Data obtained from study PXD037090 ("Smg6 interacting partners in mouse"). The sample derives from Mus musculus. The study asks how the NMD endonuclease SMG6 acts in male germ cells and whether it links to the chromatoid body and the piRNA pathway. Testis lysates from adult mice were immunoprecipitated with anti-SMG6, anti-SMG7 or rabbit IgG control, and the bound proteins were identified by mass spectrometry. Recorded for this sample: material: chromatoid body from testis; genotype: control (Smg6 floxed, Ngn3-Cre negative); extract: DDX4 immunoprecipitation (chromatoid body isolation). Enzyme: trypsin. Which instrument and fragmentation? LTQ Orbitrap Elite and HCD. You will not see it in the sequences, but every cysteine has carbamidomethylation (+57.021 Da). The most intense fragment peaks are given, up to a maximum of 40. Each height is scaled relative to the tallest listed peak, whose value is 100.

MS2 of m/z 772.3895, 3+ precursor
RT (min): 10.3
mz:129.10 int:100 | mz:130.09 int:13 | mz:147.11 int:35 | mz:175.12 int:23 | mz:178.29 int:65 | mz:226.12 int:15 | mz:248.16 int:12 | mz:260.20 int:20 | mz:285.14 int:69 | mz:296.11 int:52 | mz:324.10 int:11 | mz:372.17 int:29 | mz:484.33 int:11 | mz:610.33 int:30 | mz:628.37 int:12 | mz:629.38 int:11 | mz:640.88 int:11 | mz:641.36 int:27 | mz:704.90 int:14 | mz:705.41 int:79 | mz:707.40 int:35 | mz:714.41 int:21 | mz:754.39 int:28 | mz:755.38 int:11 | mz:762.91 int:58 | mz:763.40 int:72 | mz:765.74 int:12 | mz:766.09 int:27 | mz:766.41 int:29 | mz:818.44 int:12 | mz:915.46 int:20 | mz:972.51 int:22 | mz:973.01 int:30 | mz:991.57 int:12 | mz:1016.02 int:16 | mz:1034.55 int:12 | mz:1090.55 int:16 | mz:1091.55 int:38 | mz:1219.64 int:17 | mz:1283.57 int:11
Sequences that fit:
1. FHSPPDKDEAEATSQKVTVTK: 0.90
Formula: C100H159N27O36
Matched intensity: 31%
Organism: Mus musculus
Explained peaks:
- y(1)-H2O, 129.10
- y(1)-NH3, 130.09
- y(1), 147.11
- y(2), 248.16
- b(2), 285.14
- b(3), 372.17
- y(17)-NH3^2, 915.46
- y(18)^2, 972.51
- y(18)^2 iso1, 973.01
- y(9), 991.57
- y(19)^2, 1016.02